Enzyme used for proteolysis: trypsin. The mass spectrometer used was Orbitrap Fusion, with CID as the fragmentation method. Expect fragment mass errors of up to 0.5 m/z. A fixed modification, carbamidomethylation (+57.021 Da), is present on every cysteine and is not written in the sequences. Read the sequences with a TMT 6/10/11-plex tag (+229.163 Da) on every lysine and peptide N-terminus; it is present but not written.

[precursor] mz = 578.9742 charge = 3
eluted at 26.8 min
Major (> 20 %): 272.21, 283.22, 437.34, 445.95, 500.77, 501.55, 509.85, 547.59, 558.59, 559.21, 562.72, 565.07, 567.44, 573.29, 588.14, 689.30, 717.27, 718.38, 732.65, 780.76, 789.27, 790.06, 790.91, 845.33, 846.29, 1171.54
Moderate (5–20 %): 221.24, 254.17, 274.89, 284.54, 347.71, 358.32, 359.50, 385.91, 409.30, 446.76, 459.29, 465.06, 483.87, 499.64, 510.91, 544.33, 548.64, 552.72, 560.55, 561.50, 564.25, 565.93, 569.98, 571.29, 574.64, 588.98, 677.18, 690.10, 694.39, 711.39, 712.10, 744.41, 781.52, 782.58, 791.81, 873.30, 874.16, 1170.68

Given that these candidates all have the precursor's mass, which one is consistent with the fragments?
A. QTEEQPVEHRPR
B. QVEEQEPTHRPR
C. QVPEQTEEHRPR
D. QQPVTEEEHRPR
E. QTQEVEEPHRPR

A.

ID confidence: firm
Annotated peaks: 254.17 [y2-H2O]; 272.21 [y2]; 283.22 [y4++]; 347.71 [y5++]; 358.32 [b1]; 445.95 [y7++]; 459.29 [b2]; 509.85 [y8++]; 565.07 [y4]; 565.93 [y4 iso1]; 571.29 [b3-NH3]; 573.29 [precursor-H2O+++]; 574.64 [y9++]; 588.14 [b3]; 677.18 [y5-NH3]; 689.30 [y11++ or a4]; 694.39 [y5]; 717.27 [b4]; 718.38 [b4 iso1]; 732.65 [b10++]; 780.76 [b11++]; 845.33 [b5]; 1170.68 [b8]